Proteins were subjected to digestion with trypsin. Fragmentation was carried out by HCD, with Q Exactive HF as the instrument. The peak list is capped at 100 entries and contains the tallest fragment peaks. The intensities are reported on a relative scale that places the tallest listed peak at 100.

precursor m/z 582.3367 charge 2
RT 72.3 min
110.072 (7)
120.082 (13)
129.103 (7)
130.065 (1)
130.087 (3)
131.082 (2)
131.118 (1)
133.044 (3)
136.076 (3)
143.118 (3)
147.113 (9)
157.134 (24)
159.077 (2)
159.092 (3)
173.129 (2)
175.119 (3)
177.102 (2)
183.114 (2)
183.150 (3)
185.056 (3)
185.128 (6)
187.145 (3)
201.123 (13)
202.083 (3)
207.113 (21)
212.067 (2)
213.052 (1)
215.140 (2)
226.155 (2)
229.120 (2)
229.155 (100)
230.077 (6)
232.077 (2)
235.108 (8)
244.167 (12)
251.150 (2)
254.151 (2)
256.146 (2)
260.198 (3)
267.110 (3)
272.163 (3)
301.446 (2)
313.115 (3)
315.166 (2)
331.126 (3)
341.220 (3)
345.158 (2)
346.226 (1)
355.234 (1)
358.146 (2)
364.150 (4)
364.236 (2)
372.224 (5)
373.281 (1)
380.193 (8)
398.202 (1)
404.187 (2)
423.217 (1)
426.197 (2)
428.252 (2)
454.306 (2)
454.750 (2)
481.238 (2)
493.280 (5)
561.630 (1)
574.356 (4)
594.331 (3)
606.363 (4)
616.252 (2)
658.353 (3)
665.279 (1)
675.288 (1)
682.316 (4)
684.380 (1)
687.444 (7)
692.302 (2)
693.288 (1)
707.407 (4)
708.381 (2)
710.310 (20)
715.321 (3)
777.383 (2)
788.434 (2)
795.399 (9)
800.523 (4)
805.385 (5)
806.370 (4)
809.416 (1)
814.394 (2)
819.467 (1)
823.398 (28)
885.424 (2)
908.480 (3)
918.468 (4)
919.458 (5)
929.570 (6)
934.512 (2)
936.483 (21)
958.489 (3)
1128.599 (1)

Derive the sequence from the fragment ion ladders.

Precursor: m/z 582.3367; charge: 2+; neutral mass: 1162.659 Da.

With water plus a proton (19.018) as the starting point, the y ladder from the C-terminus reads:
y1 147.113: +128.095 = K
y2 260.198: +113.085 = L/I
y3 373.281: +113.083 = L/I
y5 574.356: +201.075 = a gap that could be N + S
y6 687.444: +113.088 = L/I
y7 800.523: +113.079 = L/I
y8 929.570: +129.047 = E
How far from the last y ion to MH+? 234.10 = a gap that could be A + Y, or F + S, or H + P

b series from the N-terminal end, starting value H+ (1.007):
b2 235.108: +234.101 = a gap that could be A + Y, or F + S, or H + P
b3 364.150: +129.042 = E

Sequence with mass gaps: [gap 234.101]ELL[gap 201.075]LLK. L stands for leucine or isoleucine, which have the same mass.

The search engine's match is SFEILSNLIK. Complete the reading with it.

SF accounts for the 234.101 gap (calc. 234.100).
SN accounts for the 201.075 gap (calc. 201.075).
Peptide mass: 1162.660 Da (calculated).

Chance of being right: 0.99
Labelled peaks: a2 207.11 | Imm-F 120.08 | y1 147.11 | b2 235.11 | y1-H2O 129.10 | y6 687.44 | y8 929.57 | b3 364.15 | y7 800.52 | y5 574.36 | y1-NH3 130.09 | y2 260.20 | y3 373.28